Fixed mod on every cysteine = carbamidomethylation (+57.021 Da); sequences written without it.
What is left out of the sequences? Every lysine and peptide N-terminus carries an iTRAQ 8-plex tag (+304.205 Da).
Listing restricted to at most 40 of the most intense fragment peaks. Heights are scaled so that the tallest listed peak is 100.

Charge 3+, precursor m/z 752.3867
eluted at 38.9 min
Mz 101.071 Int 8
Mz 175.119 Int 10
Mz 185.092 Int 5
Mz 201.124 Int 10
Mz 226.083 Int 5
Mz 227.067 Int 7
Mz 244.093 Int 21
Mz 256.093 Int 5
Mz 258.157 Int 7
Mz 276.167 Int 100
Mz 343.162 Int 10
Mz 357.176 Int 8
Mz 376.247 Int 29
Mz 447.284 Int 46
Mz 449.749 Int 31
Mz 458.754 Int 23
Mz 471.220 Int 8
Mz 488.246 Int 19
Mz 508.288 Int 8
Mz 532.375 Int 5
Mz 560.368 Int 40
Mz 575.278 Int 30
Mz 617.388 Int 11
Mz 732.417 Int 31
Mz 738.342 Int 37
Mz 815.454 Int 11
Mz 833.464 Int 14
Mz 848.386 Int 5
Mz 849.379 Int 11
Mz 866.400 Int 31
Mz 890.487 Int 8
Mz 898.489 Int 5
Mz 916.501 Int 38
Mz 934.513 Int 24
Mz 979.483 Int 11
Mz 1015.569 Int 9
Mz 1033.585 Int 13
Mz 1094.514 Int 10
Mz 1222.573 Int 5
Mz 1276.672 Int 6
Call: AAIGDTTVQDIQYSPDTR
Match confidence: almost certain
Other candidates: nothing close
Molecular formula: C89[13C]7H155N26[15N]O35 | Theoretical neutral mass: 2254.1384 Da | Error: -0.1 ppm | Matched intensity: 87%
Annotated peaks: 175.119 y1 | 276.167 y2 | 488.246 y4 | 575.278 y5 | 738.342 y6 | 866.400 y7 | 979.483 y8 | 1094.514 y9 | 1222.573 y10 | 848.386 y15++ | 376.247 b1 | 447.284 b2 | 560.368 b3 | 617.388 b4 | 732.417 b5 | 833.464 b6 | 934.513 b7 | 1033.585 b8 | 1276.672 b10 | 258.157 y2-H2O | 471.220 y4-NH3 | 849.379 y7-NH3 | 815.454 b6-H2O | 916.501 b7-H2O | 1015.569 b8-H2O | 532.375 a3 | 185.092 int. SP | 201.124 int. TV | 244.093 int. QD | 343.162 int. VQD | 357.176 int. QDI | 101.071 imm. Q

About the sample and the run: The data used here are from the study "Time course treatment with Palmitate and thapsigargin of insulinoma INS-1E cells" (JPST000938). Organism: Rattus rattus. Conditions of this sample: material: INS-1E insulinoma cells; strain: INS-1E. Enzyme used for proteolysis: trypsin. Instrument = LTQ Orbitrap Velos; fragmentation = HCD.